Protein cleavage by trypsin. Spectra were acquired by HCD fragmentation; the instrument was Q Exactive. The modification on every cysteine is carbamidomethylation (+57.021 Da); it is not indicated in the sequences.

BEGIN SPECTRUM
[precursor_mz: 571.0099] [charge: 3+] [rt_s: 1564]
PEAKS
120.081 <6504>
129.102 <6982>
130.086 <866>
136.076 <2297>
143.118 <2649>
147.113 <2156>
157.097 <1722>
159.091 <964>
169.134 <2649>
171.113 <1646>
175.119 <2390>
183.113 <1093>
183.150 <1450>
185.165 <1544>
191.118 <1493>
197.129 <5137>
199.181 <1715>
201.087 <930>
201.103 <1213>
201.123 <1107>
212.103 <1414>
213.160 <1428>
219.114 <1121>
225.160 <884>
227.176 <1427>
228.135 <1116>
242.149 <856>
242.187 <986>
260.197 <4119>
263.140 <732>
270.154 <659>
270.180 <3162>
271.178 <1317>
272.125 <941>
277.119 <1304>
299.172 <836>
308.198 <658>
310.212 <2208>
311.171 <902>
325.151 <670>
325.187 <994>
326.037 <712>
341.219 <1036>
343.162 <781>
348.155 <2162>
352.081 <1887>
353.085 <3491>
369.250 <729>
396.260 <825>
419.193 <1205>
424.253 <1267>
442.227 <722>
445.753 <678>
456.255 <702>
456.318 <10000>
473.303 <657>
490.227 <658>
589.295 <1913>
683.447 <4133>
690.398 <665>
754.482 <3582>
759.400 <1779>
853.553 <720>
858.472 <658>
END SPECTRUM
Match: GVIVAFEAAVAGGIPVIK [99%]
Calculated monoisotopic mass: 1710.0080 Da
Precursor mass error: -0.1 ppm
Cleavages seen: 9 of 17
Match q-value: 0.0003
Precursor neutral mass: 1710.008 Da
Residues whose order the peaks leave open: G1-V2, A5-A9, G12-I14, P15-V16
Fragment assignments: immonium F 120.08; a(2) 129.10; y(1)-NH3 130.09; internal-VA-CO 143.12; y(1) 147.11; b(2) 157.10; internal-PV-CO 169.13; internal-VA 171.11; internal-VI-CO 185.17; internal-AF-CO 191.12; internal-PV 197.13; internal-EA 201.09; internal-VI 213.16; internal-AF 219.11; internal-VAG 228.14; internal-AAV 242.15; a(3) 242.19; y(2) 260.20; b(3) 270.18; internal-EAA 272.13; internal-FE 277.12; internal-AVAG 299.17; internal-IPV 310.21; internal-GGIP 325.19; internal-AFE 348.16; b(4) 369.25; internal-AFEA 419.19; y(4) 456.32; y(7) 683.45; y(8) 754.48; y(9) 853.55; b(9) 858.47